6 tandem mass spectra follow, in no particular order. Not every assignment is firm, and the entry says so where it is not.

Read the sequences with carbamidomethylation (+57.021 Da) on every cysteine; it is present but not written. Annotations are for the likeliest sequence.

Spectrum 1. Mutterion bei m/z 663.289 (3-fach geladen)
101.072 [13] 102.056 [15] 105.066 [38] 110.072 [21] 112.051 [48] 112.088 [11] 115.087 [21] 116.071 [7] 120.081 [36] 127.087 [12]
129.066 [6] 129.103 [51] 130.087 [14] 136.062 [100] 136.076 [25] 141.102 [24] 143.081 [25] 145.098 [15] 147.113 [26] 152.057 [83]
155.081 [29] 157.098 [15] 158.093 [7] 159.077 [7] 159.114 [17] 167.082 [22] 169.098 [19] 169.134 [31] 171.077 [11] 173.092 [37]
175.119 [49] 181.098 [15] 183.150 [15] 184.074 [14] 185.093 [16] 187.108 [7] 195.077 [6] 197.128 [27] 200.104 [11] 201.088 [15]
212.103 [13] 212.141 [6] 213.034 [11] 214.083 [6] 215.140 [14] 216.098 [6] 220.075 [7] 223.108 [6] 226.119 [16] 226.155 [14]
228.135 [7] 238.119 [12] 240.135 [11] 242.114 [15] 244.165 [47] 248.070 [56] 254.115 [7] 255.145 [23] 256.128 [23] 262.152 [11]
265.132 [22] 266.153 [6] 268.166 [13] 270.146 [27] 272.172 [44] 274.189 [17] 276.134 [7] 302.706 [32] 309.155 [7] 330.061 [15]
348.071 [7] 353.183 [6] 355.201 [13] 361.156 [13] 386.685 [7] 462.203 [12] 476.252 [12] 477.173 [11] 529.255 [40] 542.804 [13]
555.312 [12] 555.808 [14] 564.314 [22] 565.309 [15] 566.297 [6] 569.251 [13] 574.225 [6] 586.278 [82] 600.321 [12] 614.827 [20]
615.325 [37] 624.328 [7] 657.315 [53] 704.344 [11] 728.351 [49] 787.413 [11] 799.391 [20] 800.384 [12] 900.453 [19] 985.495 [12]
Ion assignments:
- Imm-R-NH3, 112.088
- y1-NH3, 158.093
- y1, 175.119
- int. AAG, 200.104
- a2, 220.075
- int. AGP, 226.119
- b2, 248.070
- y2-NH3, 255.145
- y4 2+, 265.132
- y2, 272.172
- b3, 361.156
- b4, 462.203
- y4, 529.255
- y5-NH3, 569.251
- y5, 586.278
- y6, 657.315
- y7, 728.351
- y8, 799.391
Putative peptide: SCLTSSSIT(+79.97)ATAAAGPCPR (long shot) or SCLTSSS(+79.97)ITATAAAGPCPR (long shot) or SCLTS(+79.97)SSITATAAAGPCPR (long shot) or SCLTSS(+79.97)SITATAAAGPCPR (long shot)
The doubt is over which residue is modified.
Species: Neurospora crassa

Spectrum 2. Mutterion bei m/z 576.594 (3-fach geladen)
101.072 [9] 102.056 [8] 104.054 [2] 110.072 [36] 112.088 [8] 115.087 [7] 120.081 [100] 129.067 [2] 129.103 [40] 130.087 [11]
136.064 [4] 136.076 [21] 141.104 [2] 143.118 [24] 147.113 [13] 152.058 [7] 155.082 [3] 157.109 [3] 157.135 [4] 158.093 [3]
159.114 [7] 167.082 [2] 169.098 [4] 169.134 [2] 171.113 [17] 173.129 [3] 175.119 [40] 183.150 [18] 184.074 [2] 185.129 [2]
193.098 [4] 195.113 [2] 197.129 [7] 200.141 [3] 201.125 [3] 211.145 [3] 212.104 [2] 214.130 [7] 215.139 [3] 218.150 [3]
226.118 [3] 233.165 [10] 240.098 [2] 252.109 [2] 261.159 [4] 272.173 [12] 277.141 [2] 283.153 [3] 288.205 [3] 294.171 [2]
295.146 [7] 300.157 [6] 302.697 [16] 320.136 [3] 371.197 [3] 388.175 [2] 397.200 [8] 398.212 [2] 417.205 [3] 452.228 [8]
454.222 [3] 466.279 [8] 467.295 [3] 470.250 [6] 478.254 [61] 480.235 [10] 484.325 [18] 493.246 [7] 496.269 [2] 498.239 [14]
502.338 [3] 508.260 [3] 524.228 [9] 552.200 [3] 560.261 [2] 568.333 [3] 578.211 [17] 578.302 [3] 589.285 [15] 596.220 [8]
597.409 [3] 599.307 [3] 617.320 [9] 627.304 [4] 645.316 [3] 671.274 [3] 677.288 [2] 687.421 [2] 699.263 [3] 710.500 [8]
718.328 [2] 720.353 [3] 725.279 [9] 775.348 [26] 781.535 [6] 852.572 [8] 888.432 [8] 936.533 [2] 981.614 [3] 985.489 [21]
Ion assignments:
- Imm-E, 102.056
- Imm-H, 110.072
- Imm-R-NH3, 112.088
- Imm-F, 120.081
- Imm-Y, 136.076
- int. LG-CO, 143.118
- y1-H2O, 157.109
- y1-NH3, 158.093
- int. LG, 171.113
- y1, 175.119
- int. PL-CO, 183.150
- int. PL, 211.145
- b2, 214.130
- int. HN, 252.109
- b3-H3PO4, 283.153
- y4 2+, 295.146
- int. LGE, 300.157
- y6 2+, 388.175
- y3, 452.228
- y8 2+, 493.246
- b5-H3PO4, 498.239
- b5-H2O, 578.211
- y4, 589.285
- b5, 596.220
- b6-H3PO4, 645.316
- y5, 718.328
- b6-H2O, 725.279
- y6, 775.348
- y7, 888.432
- y8, 985.489
Putative peptide: RGS(+79.97)NTFPLGEHNYR (near certain)
Theoretical neutral mass: 1726.7577 Da | Share of listed intensity explained: 51% | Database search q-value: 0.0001 | Species: Neurospora crassa

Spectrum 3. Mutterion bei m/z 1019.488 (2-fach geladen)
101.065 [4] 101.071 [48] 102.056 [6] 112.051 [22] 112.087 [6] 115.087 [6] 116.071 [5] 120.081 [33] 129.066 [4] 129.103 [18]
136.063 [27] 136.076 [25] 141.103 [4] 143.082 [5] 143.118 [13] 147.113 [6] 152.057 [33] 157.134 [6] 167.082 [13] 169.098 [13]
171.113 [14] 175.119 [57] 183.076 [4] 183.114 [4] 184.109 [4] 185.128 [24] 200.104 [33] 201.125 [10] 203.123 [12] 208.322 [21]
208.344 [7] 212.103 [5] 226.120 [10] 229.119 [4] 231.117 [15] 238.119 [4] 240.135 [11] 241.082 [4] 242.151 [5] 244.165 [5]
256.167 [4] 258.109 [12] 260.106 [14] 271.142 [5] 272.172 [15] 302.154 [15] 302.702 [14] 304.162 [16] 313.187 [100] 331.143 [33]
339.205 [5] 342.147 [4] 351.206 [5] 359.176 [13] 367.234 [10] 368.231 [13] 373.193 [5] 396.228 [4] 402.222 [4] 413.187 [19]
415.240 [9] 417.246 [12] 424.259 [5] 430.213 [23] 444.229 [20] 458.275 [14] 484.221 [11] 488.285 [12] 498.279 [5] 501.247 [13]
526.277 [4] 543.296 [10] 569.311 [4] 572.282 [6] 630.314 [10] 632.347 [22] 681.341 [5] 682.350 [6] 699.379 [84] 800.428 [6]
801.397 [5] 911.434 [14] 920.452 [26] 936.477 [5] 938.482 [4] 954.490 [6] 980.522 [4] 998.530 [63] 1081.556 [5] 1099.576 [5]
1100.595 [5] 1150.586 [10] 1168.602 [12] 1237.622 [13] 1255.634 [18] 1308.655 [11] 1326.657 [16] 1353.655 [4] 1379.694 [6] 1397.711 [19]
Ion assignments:
- Imm-Q, 101.071
- Imm-E, 102.056
- Imm-R-NH3, 112.087
- a2, 157.134
- y1, 175.119
- b2, 185.128
- int. VAA, 242.151
- int. MVA, 302.154
- y2, 304.162
- b3, 313.187
- int. AQM, 331.143
- int. QMV, 359.176
- int. MVAA, 373.193
- int. PNAL, 396.228
- y3, 417.246
- int. AQMV, 430.213
- b4, 444.229
- y4, 488.285
- b5, 543.296
- y6-NH3, 682.350
- y6, 699.379
- y7, 800.428
- y9-H2O, 980.522
- y9, 998.530
- y10-H2O, 1081.556
- y10, 1099.576
- y11-H3PO4, 1168.602
- y12-H3PO4, 1255.634
- y13-H3PO4, 1326.657
- y14-H3PO4, 1397.711
Putative peptide: IAQMVAASS(+79.97)TPTTPNALER (likely) or IAQMVAASST(+79.97)PTTPNALER (long shot) or IAQMVAAS(+79.97)STPTTPNALER (long shot)
The doubt is over which residue is modified.
Species: Neurospora crassa

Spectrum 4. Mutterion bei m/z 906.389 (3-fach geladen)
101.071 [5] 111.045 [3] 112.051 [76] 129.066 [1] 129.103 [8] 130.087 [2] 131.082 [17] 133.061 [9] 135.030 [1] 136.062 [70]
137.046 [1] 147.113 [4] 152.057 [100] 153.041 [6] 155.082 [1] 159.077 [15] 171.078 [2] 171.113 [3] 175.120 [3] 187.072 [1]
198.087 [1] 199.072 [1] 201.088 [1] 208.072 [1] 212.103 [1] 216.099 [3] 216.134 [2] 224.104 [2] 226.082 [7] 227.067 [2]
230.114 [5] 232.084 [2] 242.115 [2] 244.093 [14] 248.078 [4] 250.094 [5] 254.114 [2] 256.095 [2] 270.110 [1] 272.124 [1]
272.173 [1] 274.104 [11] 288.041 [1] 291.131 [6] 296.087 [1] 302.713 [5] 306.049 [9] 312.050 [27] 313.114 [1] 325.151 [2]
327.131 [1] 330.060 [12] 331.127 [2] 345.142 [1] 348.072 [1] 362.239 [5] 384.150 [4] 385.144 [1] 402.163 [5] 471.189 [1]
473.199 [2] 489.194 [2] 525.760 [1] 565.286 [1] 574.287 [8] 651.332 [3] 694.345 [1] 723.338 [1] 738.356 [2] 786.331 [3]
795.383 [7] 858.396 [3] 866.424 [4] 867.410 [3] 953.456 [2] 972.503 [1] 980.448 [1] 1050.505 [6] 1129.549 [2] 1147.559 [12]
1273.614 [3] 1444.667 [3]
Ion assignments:
- Imm-Q, 101.071
- y1-H2O, 129.103
- y1-NH3, 130.087
- a2, 131.082
- y1, 147.113
- b2, 159.077
- int. SAG-H2O, 198.087
- int. TAG-H2O, 212.103
- int. SAG, 216.099
- int. TAG, 230.114
- int. AGD, 244.093
- b3-H2O, 256.095
- b3, 274.104
- int. DQS-H2O, 313.114
- int. DTQ-H2O, 327.131
- int. DQS, 331.127
- int. DTQ, 345.142
- y3, 362.239
- b4-H2O, 384.150
- b4, 402.163
- b5-H2O, 471.189
- b5, 489.194
- y11 2+, 525.760
- y12-H2O 2+, 565.286
- y12 2+, 574.287
- y6, 651.332
- y7, 738.356
- y8, 795.383
- y9, 866.424
- y10, 953.456
- y11, 1050.505
- y12-H2O, 1129.549
- y12, 1147.559
- y14-H3PO4, 1273.614
- y16-H3PO4, 1444.667
Putative peptide: SADQSTAGDTQIGNGS(+79.97)PPSAGSSSDSKK (very likely)
Theoretical neutral mass: 2716.1461 Da | Share of listed intensity explained: 30% | Species: Neurospora crassa

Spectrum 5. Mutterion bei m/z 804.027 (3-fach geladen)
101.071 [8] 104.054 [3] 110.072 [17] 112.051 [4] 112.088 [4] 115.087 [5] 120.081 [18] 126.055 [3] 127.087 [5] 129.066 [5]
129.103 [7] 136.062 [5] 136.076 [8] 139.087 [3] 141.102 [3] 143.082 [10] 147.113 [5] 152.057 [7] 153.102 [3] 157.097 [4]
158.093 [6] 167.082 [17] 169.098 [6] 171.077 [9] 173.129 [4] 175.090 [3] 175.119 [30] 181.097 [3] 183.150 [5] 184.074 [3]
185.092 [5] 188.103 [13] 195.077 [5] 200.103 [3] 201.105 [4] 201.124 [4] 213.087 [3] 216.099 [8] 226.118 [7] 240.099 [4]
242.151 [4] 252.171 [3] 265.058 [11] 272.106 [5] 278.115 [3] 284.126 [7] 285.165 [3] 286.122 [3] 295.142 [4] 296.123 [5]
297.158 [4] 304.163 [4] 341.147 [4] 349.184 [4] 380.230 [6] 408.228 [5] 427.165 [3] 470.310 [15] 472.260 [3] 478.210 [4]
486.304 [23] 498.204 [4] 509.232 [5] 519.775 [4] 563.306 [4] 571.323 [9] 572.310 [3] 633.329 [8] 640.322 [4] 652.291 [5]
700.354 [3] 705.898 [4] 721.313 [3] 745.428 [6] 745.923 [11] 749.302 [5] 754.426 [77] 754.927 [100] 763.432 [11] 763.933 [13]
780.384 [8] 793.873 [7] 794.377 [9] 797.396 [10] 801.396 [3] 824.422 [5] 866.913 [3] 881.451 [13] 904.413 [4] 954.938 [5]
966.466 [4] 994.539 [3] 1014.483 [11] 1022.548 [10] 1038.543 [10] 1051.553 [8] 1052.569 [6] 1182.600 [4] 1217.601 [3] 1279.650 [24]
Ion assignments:
- Imm-M, 104.054
- Imm-H, 110.072
- Imm-R-NH3, 112.088
- Imm-F, 120.081
- y1-NH3, 158.093
- y1, 175.119
- a2, 188.103
- b2, 216.099
- int. PMG, 286.122
- b3-H2O, 295.142
- b3-NH3, 296.123
- y3, 349.184
- y5, 563.306
- y13 2+, 640.322
- int. PTMANH, 652.291
- y14-NH3 2+, 700.354
- y16 2+, 801.396
- y8, 824.422
- y17 2+, 866.913
- y9, 881.451
- y10, 994.539
- y11, 1051.553
- y12, 1182.600
- y13, 1279.650
Putative peptide: NTPS(+79.97)PTMANHPMGLGGGFTISSR (very likely) or NTPSPT(+79.97)MANHPMGLGGGFTISSR (long shot) or NT(+79.97)PSPTMANHPMGLGGGFTISSR (long shot)
The doubt is over which residue is modified.
Theoretical neutral mass: 2409.0607 Da | Share of listed intensity explained: 24% | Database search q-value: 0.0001 | Species: Neurospora crassa

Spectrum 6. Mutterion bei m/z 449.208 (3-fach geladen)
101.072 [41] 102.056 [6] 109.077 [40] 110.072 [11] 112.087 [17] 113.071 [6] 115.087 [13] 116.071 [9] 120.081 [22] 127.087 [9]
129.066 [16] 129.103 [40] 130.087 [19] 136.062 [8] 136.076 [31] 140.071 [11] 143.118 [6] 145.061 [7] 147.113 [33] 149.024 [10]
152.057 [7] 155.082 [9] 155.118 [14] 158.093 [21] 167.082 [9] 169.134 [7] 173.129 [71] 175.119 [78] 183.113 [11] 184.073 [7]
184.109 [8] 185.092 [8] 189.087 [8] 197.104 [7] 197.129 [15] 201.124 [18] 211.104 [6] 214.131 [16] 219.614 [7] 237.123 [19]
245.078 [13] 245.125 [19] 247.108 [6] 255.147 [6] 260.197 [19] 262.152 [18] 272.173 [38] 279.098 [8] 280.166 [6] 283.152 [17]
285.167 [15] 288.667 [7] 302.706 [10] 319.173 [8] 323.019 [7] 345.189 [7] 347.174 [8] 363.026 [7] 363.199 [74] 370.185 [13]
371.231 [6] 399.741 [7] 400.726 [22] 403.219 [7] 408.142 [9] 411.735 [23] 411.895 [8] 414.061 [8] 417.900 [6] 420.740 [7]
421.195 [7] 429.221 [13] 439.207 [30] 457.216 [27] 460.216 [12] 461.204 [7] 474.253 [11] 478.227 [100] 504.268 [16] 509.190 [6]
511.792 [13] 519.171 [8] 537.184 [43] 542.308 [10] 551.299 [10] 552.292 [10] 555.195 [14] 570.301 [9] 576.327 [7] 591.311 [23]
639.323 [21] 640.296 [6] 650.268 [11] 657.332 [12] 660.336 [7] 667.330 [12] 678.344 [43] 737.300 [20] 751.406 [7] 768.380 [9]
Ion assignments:
- Imm-R-NH3, 112.087
- y1-NH3, 158.093
- y1, 175.119
- b2-NH3, 197.104
- b2, 214.131
- y2-NH3, 245.125
- y2, 262.152
- b3-H3PO4, 283.152
- y3-H2O, 345.189
- y3, 363.199
- b4-H3PO4, 370.185
- b5-H3PO4, 457.216
- y4-H2O, 460.216
- y4-NH3, 461.204
- y4, 478.227
- b5-H2O, 537.184
- b5, 555.195
- b6-H3PO4, 570.301
- y5, 591.311
- b6-H2O, 650.268
- b7-H3PO4, 657.332
- y6-H2O, 660.336
- y6, 678.344
- b7-H2O, 737.300
Putative peptide: RGS(+79.97)SSLSIDTSR (very likely) or RGSS(+79.97)SLSIDTSR (long shot)
The doubt is over which residue is modified.
Theoretical neutral mass: 1344.6035 Da | Share of listed intensity explained: 38% | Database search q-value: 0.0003 | Species: Neurospora crassa

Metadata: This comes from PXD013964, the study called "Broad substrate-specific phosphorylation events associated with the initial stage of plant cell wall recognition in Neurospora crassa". Sample: Neurospora crassa. The protease used was trypsin. The instrument in this experiment was Q Exactive.